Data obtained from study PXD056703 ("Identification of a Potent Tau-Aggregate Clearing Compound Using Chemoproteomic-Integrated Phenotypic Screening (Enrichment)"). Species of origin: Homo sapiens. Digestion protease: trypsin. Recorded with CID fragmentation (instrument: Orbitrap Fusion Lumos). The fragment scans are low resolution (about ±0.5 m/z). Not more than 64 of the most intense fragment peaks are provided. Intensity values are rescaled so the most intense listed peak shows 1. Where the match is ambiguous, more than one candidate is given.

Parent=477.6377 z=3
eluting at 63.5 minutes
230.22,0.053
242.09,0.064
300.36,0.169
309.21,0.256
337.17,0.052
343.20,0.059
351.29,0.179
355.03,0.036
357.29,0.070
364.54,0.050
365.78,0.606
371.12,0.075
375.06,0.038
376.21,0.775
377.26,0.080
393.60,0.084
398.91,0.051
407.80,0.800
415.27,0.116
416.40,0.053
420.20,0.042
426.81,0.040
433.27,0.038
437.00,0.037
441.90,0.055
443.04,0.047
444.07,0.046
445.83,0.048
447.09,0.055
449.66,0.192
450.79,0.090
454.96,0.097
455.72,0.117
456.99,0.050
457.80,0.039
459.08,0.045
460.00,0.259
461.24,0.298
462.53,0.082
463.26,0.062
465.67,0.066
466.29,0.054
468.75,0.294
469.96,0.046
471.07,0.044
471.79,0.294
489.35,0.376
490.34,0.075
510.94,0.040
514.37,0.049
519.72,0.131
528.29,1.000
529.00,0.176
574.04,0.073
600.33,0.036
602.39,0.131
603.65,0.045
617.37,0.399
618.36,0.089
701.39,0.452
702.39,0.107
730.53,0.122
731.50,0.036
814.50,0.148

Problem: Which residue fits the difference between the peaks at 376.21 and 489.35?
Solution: The gap is 113.14, which matches leucine or isoleucine (L/I), residue mass 113.08.

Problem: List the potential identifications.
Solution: DK[TMT6plex]EVIQLK[TMT6plex]
Certainty: near certain, 99%

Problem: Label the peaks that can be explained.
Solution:
m/z 309.21: y3 2+
m/z 351.29: b4 2+
m/z 365.78: y4 2+
m/z 376.21: y1
m/z 377.26: y1 13C
m/z 407.80: b5 2+
m/z 415.27: y5 2+
m/z 489.35: y2
m/z 490.34: y2 13C
m/z 528.29: b7 2+
m/z 602.39: b3
m/z 617.37: y3
m/z 618.36: y3 13C
m/z 701.39: b4
m/z 702.39: b4 13C
m/z 730.53: y4
m/z 731.50: y4 13C
m/z 814.50: b5

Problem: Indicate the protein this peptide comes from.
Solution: Chromosome-associated kinesin KIF4A (KIF4A, O95239), residues 669 to 676 (not unique: other genes encoding it, 1).